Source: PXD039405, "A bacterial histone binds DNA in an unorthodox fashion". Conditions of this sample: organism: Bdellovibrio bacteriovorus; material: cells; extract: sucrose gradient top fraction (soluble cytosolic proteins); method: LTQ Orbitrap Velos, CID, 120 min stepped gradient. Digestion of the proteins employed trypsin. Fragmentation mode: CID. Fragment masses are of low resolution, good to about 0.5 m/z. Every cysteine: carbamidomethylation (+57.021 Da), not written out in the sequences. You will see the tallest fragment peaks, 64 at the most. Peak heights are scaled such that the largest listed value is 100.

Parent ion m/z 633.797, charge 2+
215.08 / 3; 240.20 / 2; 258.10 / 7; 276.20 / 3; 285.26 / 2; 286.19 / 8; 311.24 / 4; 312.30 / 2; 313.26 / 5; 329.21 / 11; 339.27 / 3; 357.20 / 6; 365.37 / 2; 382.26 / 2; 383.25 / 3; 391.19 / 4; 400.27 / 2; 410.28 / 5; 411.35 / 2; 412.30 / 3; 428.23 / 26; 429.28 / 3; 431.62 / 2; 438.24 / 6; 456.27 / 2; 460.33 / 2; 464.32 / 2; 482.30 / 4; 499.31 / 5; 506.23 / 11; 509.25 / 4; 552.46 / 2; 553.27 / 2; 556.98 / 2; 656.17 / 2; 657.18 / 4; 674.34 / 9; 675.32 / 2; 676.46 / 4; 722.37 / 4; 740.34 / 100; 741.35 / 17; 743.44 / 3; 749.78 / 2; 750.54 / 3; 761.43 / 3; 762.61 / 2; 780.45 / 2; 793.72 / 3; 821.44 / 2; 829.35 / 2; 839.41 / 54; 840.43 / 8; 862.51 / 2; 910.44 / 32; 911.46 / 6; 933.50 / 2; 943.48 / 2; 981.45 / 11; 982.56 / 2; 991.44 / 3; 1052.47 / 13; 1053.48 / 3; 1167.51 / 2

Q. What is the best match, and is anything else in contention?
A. VDAAAVFSDDEK
Probability correct: 99%

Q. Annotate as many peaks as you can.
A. b2 215.08 | y2 276.20 | b3 286.19 | a4 329.21 | b4-H2O 339.27 | b4 357.20 | y3 391.19 | a5 400.27 | b5-H2O 410.28 | b5-H2O iso1 411.35 | b5 428.23 | b5 iso1 429.28 | a6 499.31 | y4 506.23 | b6-H2O 509.25 | b7 674.34 | b7 iso1 675.32 | y6-H2O 722.37 | y6 740.34 | y6 iso1 741.35 | b8-H2O 743.44 | b8 761.43 | b8 iso1 762.61 | y7-H2O 821.44 | y7 839.41 | y7 iso1 840.43 | y8 910.44 | y8 iso1 911.46 | y9 981.45 | y9 iso1 982.56 | b10 991.44 | y10 1052.47 | y10 iso1 1053.48 | y11 1167.51

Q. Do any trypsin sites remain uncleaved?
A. None present.

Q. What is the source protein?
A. Alkylphosphonate ABC transporter (B9G79_14220, A0A1Z3NAY7, Bdellovibrio bacteriovorus), residues 187 to 198.